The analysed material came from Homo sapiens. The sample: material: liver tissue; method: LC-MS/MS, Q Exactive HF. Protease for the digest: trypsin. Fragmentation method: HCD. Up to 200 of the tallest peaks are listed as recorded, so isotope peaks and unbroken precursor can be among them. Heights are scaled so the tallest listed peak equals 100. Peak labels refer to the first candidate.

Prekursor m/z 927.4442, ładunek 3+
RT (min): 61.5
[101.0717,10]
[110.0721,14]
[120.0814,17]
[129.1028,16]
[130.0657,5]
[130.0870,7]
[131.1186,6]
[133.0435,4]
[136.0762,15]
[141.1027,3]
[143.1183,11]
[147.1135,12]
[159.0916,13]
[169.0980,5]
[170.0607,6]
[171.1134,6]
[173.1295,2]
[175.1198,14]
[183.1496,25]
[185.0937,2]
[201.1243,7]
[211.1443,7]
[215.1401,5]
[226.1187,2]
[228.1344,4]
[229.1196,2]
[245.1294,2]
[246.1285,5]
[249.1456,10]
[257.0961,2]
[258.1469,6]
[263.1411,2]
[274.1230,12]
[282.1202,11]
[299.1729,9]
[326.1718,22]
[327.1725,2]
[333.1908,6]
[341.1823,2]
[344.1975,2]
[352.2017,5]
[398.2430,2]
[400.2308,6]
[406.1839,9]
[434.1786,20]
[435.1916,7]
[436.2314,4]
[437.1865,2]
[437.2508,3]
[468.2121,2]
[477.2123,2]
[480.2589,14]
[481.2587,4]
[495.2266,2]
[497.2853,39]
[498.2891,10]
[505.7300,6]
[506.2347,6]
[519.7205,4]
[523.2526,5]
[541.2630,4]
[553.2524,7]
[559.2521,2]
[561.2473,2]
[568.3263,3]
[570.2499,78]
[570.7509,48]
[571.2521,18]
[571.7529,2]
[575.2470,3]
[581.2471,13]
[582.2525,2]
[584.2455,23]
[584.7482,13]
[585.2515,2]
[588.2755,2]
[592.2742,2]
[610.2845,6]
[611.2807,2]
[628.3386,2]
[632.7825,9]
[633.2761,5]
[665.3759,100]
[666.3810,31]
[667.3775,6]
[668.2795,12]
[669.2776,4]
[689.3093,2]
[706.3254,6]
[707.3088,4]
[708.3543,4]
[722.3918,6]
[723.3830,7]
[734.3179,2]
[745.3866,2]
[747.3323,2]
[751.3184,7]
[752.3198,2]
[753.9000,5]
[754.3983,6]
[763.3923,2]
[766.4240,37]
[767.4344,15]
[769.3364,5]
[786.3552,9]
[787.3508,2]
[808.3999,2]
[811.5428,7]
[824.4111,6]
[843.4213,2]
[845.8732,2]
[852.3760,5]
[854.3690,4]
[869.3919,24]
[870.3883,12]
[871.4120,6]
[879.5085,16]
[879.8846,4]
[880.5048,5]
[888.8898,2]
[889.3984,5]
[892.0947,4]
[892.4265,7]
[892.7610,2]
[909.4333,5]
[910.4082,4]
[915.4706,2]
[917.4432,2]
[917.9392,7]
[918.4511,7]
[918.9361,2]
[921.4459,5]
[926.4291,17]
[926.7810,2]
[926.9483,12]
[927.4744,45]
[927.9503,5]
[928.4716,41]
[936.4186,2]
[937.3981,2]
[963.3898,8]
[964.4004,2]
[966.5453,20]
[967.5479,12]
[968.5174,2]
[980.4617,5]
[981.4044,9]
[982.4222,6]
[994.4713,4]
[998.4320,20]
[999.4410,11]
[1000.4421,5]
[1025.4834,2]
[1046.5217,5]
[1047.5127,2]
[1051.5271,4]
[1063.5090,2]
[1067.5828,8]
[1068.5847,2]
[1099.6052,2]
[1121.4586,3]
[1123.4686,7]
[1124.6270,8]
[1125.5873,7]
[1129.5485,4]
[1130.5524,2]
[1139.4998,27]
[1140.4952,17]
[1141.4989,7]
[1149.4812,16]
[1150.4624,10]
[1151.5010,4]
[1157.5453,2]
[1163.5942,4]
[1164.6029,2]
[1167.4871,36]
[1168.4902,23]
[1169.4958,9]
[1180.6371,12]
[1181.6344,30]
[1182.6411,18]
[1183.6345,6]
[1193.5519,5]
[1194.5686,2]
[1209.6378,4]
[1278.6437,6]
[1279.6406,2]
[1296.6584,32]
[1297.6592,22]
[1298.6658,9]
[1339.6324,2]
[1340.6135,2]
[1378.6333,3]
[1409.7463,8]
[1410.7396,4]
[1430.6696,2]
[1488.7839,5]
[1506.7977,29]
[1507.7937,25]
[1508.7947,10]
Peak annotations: 175.12 (y1 +R), 400.23 (y3 +PQ), 497.29 (y4 +P), 249.15 (y4^2), 568.33 (y5 +A), 665.38 (y6 +P), 333.19 (y6^2), 766.42 (y7 +T), 879.51 (y8 +L), 966.55 (y9 +S), 1067.58 (y10 +T), 1181.63 (y12 +GG), 1296.66 (y13 +D), 1409.75 (y14 +I), 1506.80 (y15 +P), 753.90 (y15^2), 480.26 (y4-17), 1278.64 (y13-18), 1488.78 (y15-18), 745.39 (y15-17^2), 734.32 (b12-17^2), 921.45 (prec-18^3), 326.17 (internal-PID), 541.26 (internal-PIDGGT), 101.07 (imm. Q), 110.07 (imm. H), 120.08 (imm. F), 159.09 (imm. W), 327.17 (internal-PID 13C), 481.26 (y4-17 13C), 498.29 (y4 13C), 666.38 (y6 13C), 754.40 (y15^2 13C), 767.43 (y7 13C), 880.50 (y8 13C), 967.55 (y9 13C), 1068.58 (y10 13C), 1182.64 (y12 13C), 1183.63 (y12 13C2), 1279.64 (y13-18 13C), 1297.66 (y13 13C), 1298.67 (y13 13C2), 1410.74 (y14 13C), 1507.79 (y15 13C), 1508.79 (y15 13C2)
Hits:
  [+42.0106]-QNAHFSTMEWPIDGGTSLTPAPPQR 0.99
Modifications: acetylation on the N-terminus
Formula: C122H182N34O39S
Monoisotopic mass: 2779.3024 Da
Precursor mass error: +3.0 ppm
Bond coverage: 13 of 24
Protein: LLGL scribble cell polarity complex component 2 (LLGL2, Q6P1M3)
Residues: 411-435
Precursor neutral mass: 2779.311 Da